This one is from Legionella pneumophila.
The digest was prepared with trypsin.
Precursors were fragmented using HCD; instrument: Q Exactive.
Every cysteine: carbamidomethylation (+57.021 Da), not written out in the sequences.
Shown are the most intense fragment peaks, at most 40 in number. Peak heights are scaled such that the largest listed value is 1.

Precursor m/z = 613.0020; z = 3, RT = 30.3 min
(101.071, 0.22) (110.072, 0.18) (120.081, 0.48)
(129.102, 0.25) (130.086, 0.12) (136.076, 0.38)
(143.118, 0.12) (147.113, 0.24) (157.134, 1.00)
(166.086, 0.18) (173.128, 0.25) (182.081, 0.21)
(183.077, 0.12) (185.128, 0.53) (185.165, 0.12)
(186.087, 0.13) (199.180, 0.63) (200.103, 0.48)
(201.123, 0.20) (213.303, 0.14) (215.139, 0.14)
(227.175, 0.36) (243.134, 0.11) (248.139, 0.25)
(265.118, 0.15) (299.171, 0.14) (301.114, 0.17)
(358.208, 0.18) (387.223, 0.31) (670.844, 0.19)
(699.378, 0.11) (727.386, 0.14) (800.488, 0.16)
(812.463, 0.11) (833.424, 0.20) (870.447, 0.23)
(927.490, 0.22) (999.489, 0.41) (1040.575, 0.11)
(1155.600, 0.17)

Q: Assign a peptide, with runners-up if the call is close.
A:
  AIAQLGQDIDLNHTSLK - 99%

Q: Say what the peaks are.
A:
a2 157.134
b2 185.128
y1-H2O 129.102
y1 147.113
y8 927.490
Q immonium 101.071
y12++ 670.844
H immonium 110.072
int GQD 301.114
y10 1155.600
int QLG 299.171
y13++ 727.386
y1-NH3 130.086
y7 812.463
y6 699.378
y9 1040.575